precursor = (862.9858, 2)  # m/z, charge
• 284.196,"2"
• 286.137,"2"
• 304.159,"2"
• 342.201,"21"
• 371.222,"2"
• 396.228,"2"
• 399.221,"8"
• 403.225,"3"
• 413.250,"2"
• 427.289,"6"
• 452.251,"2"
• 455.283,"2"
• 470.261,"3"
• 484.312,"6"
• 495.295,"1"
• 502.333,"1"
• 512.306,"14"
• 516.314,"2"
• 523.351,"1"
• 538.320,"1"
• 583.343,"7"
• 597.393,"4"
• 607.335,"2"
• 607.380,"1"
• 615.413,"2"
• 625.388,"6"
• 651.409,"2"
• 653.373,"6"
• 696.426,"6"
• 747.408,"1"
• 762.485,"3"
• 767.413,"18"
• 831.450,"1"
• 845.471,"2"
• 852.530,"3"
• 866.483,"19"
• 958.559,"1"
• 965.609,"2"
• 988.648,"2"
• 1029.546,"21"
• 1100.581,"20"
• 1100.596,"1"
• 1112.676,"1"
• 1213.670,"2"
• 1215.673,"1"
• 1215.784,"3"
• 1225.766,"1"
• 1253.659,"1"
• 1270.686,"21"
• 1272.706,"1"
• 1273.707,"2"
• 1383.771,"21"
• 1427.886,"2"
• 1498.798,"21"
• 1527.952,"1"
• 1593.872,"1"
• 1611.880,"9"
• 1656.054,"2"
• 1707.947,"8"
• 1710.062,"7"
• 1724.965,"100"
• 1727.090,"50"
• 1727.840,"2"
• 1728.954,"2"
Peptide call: ILDIGLAYVNHLVER - 99%
Modified residues: none | Elemental formula: C79H129N21O22 | Theoretical neutral mass: 1723.9621 Da | Backbone bonds with an ion: 13 of 14 | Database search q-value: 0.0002 | Taxon: Mus musculus | Order not shown by the fragments: E14-R15
Interpreted peaks: 304.159 y2 +ER, 403.225 y3 +V, 516.314 y4 +L, 653.373 y5 +H, 767.413 y6 +N, 866.483 y7 +V, 1029.546 y8 +Y, 1100.581 y9 +A, 1213.670 y10 +L, 607.335 y10++, 1270.686 y11 +G, 1383.771 y12 +I, 1498.798 y13 +D, 1611.880 y14 +L, 342.201 b3 +ILD, 455.283 b4 +I, 512.306 b5 +G, 625.388 b6 +L, 696.426 b7 +A, 958.559 b9 +YV, 1253.659 y11-NH3, 1593.872 y14-H2O, 607.380 b6-H2O, 427.289 a4, 484.312 a5, 597.393 a6, 1724.965 precursor, 284.196 int(IGL), 286.137 int(DIG), 399.221 int(LDIG)

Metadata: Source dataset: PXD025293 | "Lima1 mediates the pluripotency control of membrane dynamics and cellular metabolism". The sample originates from Mus musculus. Sample conditions: treatment: proximity-dependent biotinylation of Lima1 interactors; extract: anti-biotin antibody enrichment of biotinylated peptides. The protein sample was treated with trypsin for digestion. Acquired on timsTOF Pro. Where isotope peaks gave a fragment's charge, it was converted to its singly charged m/z.